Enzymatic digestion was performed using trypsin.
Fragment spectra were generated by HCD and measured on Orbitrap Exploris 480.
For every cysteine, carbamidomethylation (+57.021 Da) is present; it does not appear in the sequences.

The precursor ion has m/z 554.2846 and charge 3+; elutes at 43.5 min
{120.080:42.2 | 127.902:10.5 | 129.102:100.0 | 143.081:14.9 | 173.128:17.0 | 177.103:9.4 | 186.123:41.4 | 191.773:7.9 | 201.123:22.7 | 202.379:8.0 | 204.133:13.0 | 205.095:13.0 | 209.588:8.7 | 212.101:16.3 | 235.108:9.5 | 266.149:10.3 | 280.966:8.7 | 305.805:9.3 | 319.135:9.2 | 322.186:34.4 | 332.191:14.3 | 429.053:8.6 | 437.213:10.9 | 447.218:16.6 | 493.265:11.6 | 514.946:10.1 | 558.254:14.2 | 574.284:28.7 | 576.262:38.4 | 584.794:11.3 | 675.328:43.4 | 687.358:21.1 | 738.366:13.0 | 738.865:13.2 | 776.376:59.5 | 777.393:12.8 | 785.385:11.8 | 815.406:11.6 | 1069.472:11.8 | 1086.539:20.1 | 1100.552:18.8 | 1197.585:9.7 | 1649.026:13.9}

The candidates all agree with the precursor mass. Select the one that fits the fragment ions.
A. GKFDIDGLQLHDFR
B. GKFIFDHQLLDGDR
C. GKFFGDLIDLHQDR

A; GKFDIDGLQLHDFR. b and y ions matched: 8 for A, 2 for B and 2 for C.

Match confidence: secure, 98%
Assigned peaks: 120.080 = imm(F); 186.123 = b2; 322.186 = y2; 437.213 = y3; 493.265 = y8(2+); 687.358 = y5; 738.366 = y12(2+); 738.865 = y12(2+)+i; 815.406 = y6; 1100.552 = y9
Likely also present: AAGFNLPNVTVEDQGK, charge 3, m/z 553.95; its peaks: 143.081 = b2; 204.133 = y2; 332.191 = y3; 447.218 = y4; 576.262 = y5; 675.328 = y6; 776.376 = y7; 1086.539 = y10